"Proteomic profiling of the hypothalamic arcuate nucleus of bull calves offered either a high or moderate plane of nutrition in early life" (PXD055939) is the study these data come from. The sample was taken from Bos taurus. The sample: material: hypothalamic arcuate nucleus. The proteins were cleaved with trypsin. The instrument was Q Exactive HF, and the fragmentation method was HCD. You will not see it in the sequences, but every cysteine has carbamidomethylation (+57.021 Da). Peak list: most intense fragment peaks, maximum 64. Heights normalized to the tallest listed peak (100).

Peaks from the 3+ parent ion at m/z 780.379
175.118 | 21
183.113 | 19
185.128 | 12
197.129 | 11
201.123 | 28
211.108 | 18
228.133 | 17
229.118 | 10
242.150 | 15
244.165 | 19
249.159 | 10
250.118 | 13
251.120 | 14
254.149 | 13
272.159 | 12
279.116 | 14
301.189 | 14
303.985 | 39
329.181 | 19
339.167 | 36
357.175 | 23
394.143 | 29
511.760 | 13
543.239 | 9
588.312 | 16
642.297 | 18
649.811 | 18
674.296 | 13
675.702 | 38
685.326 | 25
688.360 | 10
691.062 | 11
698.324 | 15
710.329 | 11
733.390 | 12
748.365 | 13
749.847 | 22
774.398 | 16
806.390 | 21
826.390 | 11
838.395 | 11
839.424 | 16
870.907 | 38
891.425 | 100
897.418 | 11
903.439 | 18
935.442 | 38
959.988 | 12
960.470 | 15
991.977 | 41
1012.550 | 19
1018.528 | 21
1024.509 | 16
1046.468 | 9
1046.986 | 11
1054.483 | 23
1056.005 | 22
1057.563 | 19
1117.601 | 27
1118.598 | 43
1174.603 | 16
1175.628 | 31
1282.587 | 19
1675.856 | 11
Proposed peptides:
#1 EVQLEELEAGRDLM[+15.9949]STEAFR	0.90
Modified residues: oxidation on M14 | Formula: C98H159N27O37S | Theoretical neutral mass: 2338.1111 Da | Share of listed intensity explained: 33% | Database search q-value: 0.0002 | From protein: Galactokinase (GALK1, A6H768) | Residues: 257-276
Fragment assignments:
y1	175.118
a2	201.123
b2-H2O	211.108
b2	229.118
a3	329.181
b3-H2O	339.167
b3	357.175
y11²⁺	649.811
b12²⁺	685.326
b6-H2O	710.329
y13²⁺	749.847
y14²⁺	806.390
y15²⁺	870.907
y16-CH4SO²⁺	903.439
y16²⁺	935.442
y17²⁺	991.977
y18-H2O²⁺	1046.986
y18²⁺	1056.005